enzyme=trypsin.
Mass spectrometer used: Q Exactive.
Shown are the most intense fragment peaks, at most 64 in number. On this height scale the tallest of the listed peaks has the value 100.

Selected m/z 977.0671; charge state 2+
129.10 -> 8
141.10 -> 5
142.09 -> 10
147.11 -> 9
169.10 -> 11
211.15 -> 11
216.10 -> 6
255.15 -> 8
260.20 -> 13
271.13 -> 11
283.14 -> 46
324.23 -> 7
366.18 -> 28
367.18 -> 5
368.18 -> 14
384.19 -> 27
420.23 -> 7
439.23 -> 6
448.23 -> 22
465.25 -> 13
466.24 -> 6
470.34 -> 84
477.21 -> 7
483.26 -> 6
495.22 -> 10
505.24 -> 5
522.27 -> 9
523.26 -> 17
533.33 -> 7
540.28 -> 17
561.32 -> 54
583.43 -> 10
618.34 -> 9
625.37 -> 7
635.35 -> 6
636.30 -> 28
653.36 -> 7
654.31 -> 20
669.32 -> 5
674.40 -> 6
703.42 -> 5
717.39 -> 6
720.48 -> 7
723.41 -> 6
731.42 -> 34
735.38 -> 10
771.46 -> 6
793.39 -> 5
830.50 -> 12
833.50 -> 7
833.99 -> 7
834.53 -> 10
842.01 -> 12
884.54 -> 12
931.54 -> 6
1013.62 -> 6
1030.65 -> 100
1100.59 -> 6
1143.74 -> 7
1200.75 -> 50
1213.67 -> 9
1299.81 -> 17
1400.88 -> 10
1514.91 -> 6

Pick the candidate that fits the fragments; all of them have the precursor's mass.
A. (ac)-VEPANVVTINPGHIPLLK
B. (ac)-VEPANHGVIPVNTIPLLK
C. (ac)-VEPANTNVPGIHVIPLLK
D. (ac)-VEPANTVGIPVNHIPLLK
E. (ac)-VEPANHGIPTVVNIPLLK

Answer: D, (ac)-VEPANTVGIPVNHIPLLK.

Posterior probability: 99%
Identified fragments: 129.10 -> y1-H2O | 141.10 -> int(PA-CO) | 142.09 -> b1 | 147.11 -> y1 | 169.10 -> int(PA) | 211.15 -> int(IP) | 216.10 -> int(NT) | 260.20 -> y2 | 271.13 -> b2 | 283.14 -> int(PAN) | 324.23 -> int(IPL) | 368.18 -> b3 | 384.19 -> int(PANT) | 439.23 -> b4 | 448.23 -> int(PVNH) | 470.34 -> y4 | 483.26 -> int(PANTV) | 540.28 -> int(PANTVG) | 561.32 -> int(PVNHI) | 583.43 -> y5 | 636.30 -> b6-H2O | 654.31 -> b6 | 720.48 -> y6 | 735.38 -> b7-H2O | 793.39 -> b8-NH3 | 833.50 -> y16-NH3++ | 834.53 -> y7 | 842.01 -> y16++ | 1013.62 -> y9-NH3 | 1030.65 -> y9 | 1143.74 -> y10 | 1200.75 -> y11 | 1299.81 -> y12 | 1400.88 -> y13 | 1514.91 -> y14